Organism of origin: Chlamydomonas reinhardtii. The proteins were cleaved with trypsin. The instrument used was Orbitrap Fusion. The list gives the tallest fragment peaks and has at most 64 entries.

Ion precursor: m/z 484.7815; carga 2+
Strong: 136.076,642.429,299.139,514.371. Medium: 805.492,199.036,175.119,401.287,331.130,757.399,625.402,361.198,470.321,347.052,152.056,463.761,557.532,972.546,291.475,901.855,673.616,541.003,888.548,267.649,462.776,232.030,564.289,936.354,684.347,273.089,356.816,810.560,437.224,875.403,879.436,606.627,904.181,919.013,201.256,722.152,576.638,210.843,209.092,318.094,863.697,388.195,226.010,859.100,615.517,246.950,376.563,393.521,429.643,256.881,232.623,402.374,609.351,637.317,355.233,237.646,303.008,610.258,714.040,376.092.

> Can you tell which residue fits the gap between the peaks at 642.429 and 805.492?
Peak-to-peak difference 163.063; matches tyrosine (Y), residue mass 163.063.

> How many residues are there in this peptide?
7 residues long.

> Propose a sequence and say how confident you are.
* YYQLLIR	secure, 99%

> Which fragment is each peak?
Y immonium	136.076
y5	642.429
a2	299.139
y4	514.371
y6	805.492
y1	175.119
y3	401.287
y5-17	625.402
internal QLL	355.233

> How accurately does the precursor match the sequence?
The computed m/z is 484.7818; the error is therefore -0.7 ppm.

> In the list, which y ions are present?
y1, y3, y4, y5 and y6.